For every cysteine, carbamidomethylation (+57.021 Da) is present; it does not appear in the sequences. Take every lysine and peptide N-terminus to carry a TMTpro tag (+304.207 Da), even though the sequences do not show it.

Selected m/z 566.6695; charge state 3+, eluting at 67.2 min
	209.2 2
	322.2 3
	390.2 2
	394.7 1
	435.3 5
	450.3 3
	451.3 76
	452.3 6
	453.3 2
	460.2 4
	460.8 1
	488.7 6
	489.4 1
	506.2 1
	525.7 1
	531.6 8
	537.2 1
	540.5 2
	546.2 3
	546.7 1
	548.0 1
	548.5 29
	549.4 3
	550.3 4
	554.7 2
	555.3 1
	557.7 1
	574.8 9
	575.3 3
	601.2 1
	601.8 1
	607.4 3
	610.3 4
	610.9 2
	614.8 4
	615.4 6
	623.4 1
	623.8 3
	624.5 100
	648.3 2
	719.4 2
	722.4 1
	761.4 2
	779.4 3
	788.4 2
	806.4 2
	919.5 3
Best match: TIEASLGDGVK
Confidence in the match: 99%
Mods: only the fixed ones
Calculated mass: 1696.9856 Da
Mass error: +0.6 ppm
Matched intensity: 71%
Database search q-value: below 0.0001
Measured neutral mass: 1696.987 Da
Order not shown by the fragments: T1-A4
Identified fragments:
	209.2 2 none
	322.2 3 none
	390.2 2 none
	394.7 1 none
	435.3 5 none
	450.3 3 none
	451.3 76 y1
	452.3 6 y1 isotope
	453.3 2 none
	460.2 4 b6^2+
	460.8 1 none
	488.7 6 b7^2+
	489.4 1 none
	506.2 1 none
	525.7 1 none
	531.6 8 none
	537.2 1 none
	540.5 2 none
	546.2 3 b8^2+
	546.7 1 none
	548.0 1 none
	548.5 29 none
	549.4 3 none
	550.3 4 y2
	554.7 2 none
	555.3 1 none
	557.7 1 none
	574.8 9 b9^2+
	575.3 3 none
	601.2 1 none
	601.8 1 none
	607.4 3 y3
	610.3 4 none
	610.9 2 none
	614.8 4 none
	615.4 6 b10-H2O^2+
	623.4 1 none
	623.8 3 none
	624.5 100 b10^2+
	648.3 2 none
	719.4 2 b4
	722.4 1 none
	761.4 2 y5-H2O
	779.4 3 y5
	788.4 2 b5-H2O
	806.4 2 b5
	919.5 3 b6

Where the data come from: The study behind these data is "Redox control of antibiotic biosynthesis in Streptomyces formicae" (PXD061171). Source species: Streptomyces formicae. Digestion enzyme: trypsin. Instrument = Orbitrap Eclipse; fragmentation = CID. The fragment scans are low resolution (about ±0.5 m/z).